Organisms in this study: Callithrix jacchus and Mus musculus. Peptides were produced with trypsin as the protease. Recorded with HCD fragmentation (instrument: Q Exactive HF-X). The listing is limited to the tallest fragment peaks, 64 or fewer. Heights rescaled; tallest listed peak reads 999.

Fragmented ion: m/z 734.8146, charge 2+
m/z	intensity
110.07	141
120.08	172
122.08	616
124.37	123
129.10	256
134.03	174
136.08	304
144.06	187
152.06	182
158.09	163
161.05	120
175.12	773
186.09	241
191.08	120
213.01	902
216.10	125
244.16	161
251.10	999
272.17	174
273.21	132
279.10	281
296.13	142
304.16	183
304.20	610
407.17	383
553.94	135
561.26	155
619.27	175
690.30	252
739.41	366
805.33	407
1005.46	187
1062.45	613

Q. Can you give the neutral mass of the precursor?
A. The expression (m/z − 1.00728) × 2 evaluates to 1467.615 Da.

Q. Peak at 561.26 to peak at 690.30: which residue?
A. For a gap of 129.04, the match is glutamate (E), with residue mass 129.04.

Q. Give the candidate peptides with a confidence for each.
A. DYQGSLDEQEER (99%)

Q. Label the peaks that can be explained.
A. 251.10 (a2+), 175.12 (y1+), 1062.45 (y9+), 805.33 (y6+), 136.08 (immonium Y), 279.10 (b2+), 690.30 (y5+), 186.09 (int QG), 1005.46 (y8+), 304.16 (y2+), 158.09 (y1-NH3+), 561.26 (y4+)

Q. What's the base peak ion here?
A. m/z: 251.10 | Ion: a2+ | Description: the first 2 residues (DY), charge 1+, minus CO

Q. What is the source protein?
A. Gamma-adducin isoform a (ADD3, U3C1U3, Callithrix jacchus), residues 264 to 275.

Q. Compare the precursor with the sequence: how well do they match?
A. Error in ppm: +2.2 (calculated m/z 734.8130).

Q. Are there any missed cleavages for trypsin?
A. Zero.